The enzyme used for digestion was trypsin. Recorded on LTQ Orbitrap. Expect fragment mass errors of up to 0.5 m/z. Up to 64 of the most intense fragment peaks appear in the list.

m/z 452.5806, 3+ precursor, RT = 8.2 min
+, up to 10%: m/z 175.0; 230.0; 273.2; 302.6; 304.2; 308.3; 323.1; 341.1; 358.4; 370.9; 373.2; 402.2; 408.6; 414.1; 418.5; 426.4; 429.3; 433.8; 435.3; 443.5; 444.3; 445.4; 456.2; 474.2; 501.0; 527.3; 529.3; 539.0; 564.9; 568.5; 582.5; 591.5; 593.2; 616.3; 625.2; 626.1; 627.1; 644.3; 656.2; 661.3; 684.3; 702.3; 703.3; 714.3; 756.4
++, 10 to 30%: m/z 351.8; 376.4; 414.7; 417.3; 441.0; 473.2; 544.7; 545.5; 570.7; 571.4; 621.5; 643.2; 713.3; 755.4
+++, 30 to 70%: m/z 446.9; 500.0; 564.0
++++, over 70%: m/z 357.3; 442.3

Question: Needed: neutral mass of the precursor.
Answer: Mass (neutral) 1354.720 Da, computed as (m/z − 1.00728) × 3.

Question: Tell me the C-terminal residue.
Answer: The residue is arginine (R).

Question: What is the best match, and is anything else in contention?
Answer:
1. NDKDGIPAKIER (99%)

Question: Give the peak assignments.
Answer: 357.3: y6^2, 442.3: y8^2, 446.9: precursor-H2O^3, 500.0: y9^2, 564.0: y10^2, 376.4: y10^3, 417.3: y3, 473.2: b4, 643.2: b6, 621.5: y11^2, 351.8: b10^3, 414.7: y11^3, 713.3: y6, 644.3: b6 M+1, 714.3: y6 M+1, 616.3: y5, 175.0: y1, 230.0: b2, 474.2: b4 M+1, 304.2: y2, 418.5: y3 M+1

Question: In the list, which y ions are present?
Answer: y1, y2, y3, y5, y6, y8, y9, y10 and y11.

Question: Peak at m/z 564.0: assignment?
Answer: The peak at m/z 564.0 is y10^2: the last 10 residues (KDGIPAKIER), charge 2+.

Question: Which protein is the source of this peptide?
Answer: Large ribosomal subunit protein uL2 (rplB, B2UEL6, Ralstonia pickettii), residues 70 to 81.

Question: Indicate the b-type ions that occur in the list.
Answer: b2, b4, b6 and b10.